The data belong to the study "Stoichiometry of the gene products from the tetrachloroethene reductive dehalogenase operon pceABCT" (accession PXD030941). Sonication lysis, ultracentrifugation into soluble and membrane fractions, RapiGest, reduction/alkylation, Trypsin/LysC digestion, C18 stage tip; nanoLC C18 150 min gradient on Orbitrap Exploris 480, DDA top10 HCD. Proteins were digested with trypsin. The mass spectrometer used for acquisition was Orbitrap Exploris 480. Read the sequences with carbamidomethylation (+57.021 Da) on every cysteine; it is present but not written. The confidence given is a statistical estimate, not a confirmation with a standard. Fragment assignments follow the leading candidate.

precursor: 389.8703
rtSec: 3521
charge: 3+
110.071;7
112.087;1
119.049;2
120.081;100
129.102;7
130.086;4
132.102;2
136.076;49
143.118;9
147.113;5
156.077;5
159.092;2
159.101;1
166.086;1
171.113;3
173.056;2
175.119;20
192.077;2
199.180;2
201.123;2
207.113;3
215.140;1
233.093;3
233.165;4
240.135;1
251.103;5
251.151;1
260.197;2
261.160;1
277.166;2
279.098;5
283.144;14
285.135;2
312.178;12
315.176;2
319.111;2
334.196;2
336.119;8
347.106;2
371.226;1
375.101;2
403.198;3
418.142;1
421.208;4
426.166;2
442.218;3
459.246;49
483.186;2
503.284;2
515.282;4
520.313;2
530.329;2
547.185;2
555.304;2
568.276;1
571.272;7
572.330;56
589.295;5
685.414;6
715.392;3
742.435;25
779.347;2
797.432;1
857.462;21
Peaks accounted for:
175.119	y1+ +R
312.178	y2+ +H
459.246	y3+ +F
572.330	y4+ +I
685.414	y5+ +I
742.435	y6+ +G
857.462	y7+ +D
426.166	b3+ +FYD
483.186	b4+ +G
442.218	y3-NH3+
555.304	y4-NH3+
283.144	a2+
143.118	internal GI-CO
171.113	internal GI
173.056	internal DG
233.165	internal IF-CO
251.103	internal YD-CO
261.160	internal IF
279.098	internal YD
285.135	internal FH
336.119	internal YDG
110.071	H immonium
112.087	R-NH3 immonium
120.081	F immonium
136.076	Y immonium
Top hit: FYDGIIFHR [high]
Elemental formula: C57H78N14O13
Calculated mass: 1166.5873 Da
Error: +1.5 ppm
Explained intensity: 80%
Bond coverage: 7 of 8
Termini: one end was not made by the enzyme
Order not shown by the fragments: F1-Y2